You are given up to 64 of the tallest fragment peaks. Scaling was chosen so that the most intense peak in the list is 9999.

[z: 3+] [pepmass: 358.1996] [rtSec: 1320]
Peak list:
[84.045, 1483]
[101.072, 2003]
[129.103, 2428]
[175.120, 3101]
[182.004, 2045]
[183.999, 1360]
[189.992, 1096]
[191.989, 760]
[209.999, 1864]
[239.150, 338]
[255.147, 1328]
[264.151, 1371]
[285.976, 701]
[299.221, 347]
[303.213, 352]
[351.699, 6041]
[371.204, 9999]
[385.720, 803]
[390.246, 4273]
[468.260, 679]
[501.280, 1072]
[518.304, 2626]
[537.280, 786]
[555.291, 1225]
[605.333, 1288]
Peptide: VRDPSQSKR, 0.99
Molecular formula: C43H77N17O15
Calculated monoisotopic mass: 1071.5785 Da
Matched intensity: 71%
Backbone bonds with an ion: 6 of 8
Organism: Pseudomonas putida
Observed mass: 1071.577 Da
Peak annotations: y1 +R (175.120), y2 +K (303.213), y3 +S (390.246), y4 +Q (518.304), y5 +S (605.333), y6++ +P (351.699), b3 +VRD (371.204), b4 +P (468.260), b5 +S (555.291), y4-NH3 (501.280), b2-NH3 (239.150), b5-H2O (537.280), immonium Q-NH3 (84.045), immonium Q (101.072)

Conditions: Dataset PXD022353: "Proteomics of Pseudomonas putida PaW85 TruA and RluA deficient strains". Source species: Pseudomonas putida KT2440. Recorded for this sample: strain: PaW85 (KT2440 isogenic); material: whole cells; genotype: rluA deletion; medium: M9 glucose + casamino acids; time: mid-log phase. The peptides result from digestion with trypsin. Instrument used: LTQ Orbitrap XL.